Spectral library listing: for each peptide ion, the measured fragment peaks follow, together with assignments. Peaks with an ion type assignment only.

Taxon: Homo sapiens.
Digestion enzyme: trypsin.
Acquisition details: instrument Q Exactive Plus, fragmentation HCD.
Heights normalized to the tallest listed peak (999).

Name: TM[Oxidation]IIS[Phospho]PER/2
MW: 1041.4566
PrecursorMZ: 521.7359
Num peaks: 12
175.119 417 y1
185.092 339 b2-CH4SO
199.107 148 internal-PE-CO
227.103 277 internal-PE
231.079 79 b2-H2O
249.090 757 b2
298.178 75 b3-CH4SO
362.174 123 b3
401.215 498 y3
470.234 371 y4-H3PO4
583.319 765 y5-H3PO4
696.404 999 y6-H3PO4
P(correct): 0.99

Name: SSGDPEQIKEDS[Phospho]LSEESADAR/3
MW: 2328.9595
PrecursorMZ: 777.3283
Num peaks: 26
102.055 219 Imm-E
147.076 327 a2
157.061 167 b2-H2O
158.092 58 y1-NH3
175.071 321 b2
175.119 140 y1
199.107 152 internal-PE-CO
214.082 163 b3-H2O
217.083 50 internal-SE
227.102 216 internal-PE
246.156 999 y2
260.086 59 internal-SGD
347.119 141 b4
355.161 433 internal-PEQ
361.183 58 y3
432.216 43 y4
468.245 47 internal-PEQI
519.252 303 y5
648.292 240 y6
846.352 52 y8-H2O
864.371 257 y8
977.452 41 y9
1046.474 43 y10-H3PO4
1290.541 58 y12-H3PO4
1291.542 60 y12-H3PO4 iso1
1418.626 128 y13-H3PO4
P(correct): 0.98

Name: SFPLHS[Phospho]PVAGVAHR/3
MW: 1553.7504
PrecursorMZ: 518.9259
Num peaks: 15
110.072 271 Imm-H
120.081 252 Imm-F
175.119 216 y1
207.113 999 a2
235.107 84 b2
270.156 48 y5++
312.177 51 y2
383.215 122 y3
506.776 266 y10-H3PO4++
539.304 238 y5
555.762 51 y10++
610.340 244 y6
611.841 122 y12-H3PO4++
806.464 180 y8
875.474 89 y9-H3PO4
P(correct): 0.99